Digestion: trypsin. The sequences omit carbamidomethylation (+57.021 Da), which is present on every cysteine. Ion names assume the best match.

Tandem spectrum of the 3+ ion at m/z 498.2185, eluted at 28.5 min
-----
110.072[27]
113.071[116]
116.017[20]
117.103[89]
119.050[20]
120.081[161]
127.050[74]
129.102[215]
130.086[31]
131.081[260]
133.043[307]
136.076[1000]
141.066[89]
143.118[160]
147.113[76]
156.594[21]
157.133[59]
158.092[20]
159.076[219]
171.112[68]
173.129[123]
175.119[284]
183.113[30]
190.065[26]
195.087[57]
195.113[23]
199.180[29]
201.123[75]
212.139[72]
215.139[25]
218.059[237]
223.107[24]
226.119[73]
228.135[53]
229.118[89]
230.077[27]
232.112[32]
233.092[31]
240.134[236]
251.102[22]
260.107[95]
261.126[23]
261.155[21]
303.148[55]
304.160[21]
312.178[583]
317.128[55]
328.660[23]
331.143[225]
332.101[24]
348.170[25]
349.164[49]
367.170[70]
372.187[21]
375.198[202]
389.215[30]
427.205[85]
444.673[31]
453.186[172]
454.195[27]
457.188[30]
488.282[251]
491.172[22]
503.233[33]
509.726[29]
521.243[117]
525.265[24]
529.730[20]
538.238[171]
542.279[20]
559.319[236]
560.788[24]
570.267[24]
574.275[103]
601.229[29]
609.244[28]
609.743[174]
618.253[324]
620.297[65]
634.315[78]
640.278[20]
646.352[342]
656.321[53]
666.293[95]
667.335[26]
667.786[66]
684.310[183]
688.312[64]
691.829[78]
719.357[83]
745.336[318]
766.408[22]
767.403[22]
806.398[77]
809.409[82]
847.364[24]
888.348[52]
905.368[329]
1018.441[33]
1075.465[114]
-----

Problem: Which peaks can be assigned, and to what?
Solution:
110.072 → immonium H
120.081 → immonium F
131.081 → a2
133.043 → immonium C(cam)
141.066 → b2-H2O
156.594 → y2(2+)
158.092 → y1-NH3
159.076 → b2
175.119 → y1
240.134 → b3-H2O
312.178 → y2
317.128 → int(VCG)
331.143 → int(CGL)
332.101 → int(CGN)
427.205 → y3
444.673 → y7-NH3(2+)
453.186 → y7(2+)
457.188 → b5-H2O
491.172 → int(CGLC)
509.726 → y8(2+)
529.730 → y9-NH3(2+)
538.238 → y9(2+)
570.267 → b6-H2O
574.275 → y4
609.244 → y10-H2O(2+)
609.743 → y10-NH3(2+)
618.253 → y10(2+)
667.786 → y11(2+)
688.312 → y5
745.336 → y6
888.348 → y7-NH3
905.368 → y7
1018.441 → y8
1075.465 → y9

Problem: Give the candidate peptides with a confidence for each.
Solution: GTVCGLCGNFDHR
Match probability: 99%
Other contenders: n/a

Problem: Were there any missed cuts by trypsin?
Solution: No missed sites.